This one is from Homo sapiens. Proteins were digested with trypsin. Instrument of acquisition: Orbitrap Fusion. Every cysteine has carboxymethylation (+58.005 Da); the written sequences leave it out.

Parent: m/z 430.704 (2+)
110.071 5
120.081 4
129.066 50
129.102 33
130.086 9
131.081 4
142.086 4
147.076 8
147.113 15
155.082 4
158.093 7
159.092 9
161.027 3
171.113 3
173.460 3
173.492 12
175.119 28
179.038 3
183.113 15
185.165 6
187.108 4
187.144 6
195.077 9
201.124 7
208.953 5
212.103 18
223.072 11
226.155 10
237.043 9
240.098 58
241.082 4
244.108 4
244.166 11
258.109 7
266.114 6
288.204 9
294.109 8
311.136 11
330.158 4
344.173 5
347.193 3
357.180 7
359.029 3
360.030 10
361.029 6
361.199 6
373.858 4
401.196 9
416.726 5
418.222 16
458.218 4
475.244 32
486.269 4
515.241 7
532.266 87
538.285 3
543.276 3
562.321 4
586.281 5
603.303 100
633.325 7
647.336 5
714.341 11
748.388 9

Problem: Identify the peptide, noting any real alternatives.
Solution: EQAGGGWR - 99%

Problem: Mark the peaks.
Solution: 175.119 = y1+, 361.199 = y2+, 418.222 = y3+, 475.244 = y4+, 532.266 = y5+, 603.303 = y6+, 258.109 = b2+, 158.093 = y1-NH3+, 344.173 = y2-NH3+, 401.196 = y3-NH3+, 458.218 = y4-NH3+, 515.241 = y5-NH3+, 586.281 = y6-NH3+, 714.341 = y7-NH3+, 240.098 = b2-H2O+, 241.082 = b2-NH3+, 311.136 = b3-H2O+, 129.066 = AG internal, 244.108 = GW internal, 159.092 = imm. W

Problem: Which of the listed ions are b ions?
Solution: b2.

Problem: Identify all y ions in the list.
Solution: y1, y2, y3, y4, y5 and y6.

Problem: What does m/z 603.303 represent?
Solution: Peak m/z 603.303 -> y6+: the last 6 residues (AGGGWR), charge 1+.

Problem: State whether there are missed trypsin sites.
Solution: The peptide contains none.